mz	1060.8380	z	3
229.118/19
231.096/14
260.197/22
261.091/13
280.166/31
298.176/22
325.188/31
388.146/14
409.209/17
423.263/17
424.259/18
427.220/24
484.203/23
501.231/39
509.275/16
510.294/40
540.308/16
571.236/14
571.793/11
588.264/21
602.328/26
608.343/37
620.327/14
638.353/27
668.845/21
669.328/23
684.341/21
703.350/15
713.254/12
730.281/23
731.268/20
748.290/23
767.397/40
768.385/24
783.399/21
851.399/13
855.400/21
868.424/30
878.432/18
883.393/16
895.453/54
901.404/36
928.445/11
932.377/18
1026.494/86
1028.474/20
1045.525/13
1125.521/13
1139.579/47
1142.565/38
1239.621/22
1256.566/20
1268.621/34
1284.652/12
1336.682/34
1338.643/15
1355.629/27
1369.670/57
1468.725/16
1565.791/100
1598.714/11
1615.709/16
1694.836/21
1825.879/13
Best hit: SADNLSC[Carbamidomethyl]PSPLNVMEPVTELMQEQSYLK - 0.99
Modifications: carbamidomethylation on C7 | Theoretical neutral mass: 3179.4825 Da | Error: +3.0 ppm | Matched intensity: 68% | Bond coverage: 19 of 27 | Protein: Protein ITPRID2 (ITPRID2, P28290) | Residues: 1055-1082 | Species: Homo sapiens
Annotation: 231.096 is int TE; 260.197 is y_2+; 261.091 is int ME; 280.166 is int SPL-H2O; 298.176 is int SPL; 325.188 is int PLN; 388.146 is b_4+; 423.263 is y_3+; 424.259 is int PLNV; 427.220 is int EPVT; 484.203 is b_5-NH3+; 501.231 is b_5+; 509.275 is int PSPLN; 510.294 is y_4+; 571.236 is b_6-NH3+; 588.264 is b_6+; 608.343 is int PSPLNV; 638.353 is y_5+; 684.341 is int PLNVME; 730.281 is b_7-H2O+; 731.268 is b_7-NH3+; 748.290 is b_7+; 767.397 is y_6+; 783.399 is y_13++; 878.432 is y_7-NH3+; 895.453 is y_7+; 932.377 is b_9+; 1026.494 is y_8+; 1139.579 is y_9+; 1256.566 is b_12+; 1268.621 is y_10+; 1355.629 is b_13+; 1369.670 is y_11+; 1565.791 is y_13+; 1615.709 is b_15+; 1694.836 is y_14+; 1825.879 is y_15+

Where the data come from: The origin of the sample is Homo sapiens. Sample details: material: cell line; strain: OVCAR5. For digestion, trypsin was used. Tandem mass spectra were obtained by HCD.